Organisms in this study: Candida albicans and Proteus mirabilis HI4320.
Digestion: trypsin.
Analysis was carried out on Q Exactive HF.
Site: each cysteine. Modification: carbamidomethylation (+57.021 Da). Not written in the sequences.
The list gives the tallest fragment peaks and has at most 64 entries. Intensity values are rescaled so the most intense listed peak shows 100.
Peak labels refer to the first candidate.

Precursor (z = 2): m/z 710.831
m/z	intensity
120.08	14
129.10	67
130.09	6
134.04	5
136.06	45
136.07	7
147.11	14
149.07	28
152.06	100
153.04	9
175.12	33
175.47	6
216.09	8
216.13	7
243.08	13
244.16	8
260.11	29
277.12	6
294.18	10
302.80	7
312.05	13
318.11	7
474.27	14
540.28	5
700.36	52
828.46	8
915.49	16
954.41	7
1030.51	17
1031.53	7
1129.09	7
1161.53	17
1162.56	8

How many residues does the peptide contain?
Number of residues: 12.

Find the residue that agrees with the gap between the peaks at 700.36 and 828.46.
The difference is 128.10, which corresponds to lysine (K), residue mass 128.09.

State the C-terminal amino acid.
R = arginine.

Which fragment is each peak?
175.12 y1, 243.08 b2-NH3, 260.11 b2, 474.27 y4, 700.36 y6, 828.46 y7, 915.49 y8, 1030.51 y9

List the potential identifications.
1. MQMDSKPEALDR (prob. 99%)

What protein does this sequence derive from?
Chaperone protein ClpB (clpB, B4EUX6, Proteus mirabilis), residues 403 to 414.

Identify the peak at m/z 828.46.
The peak at m/z 828.46 is assigned to y7, which represents the last 7 residues (KPEALDR), charge 1+.

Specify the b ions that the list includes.
b2.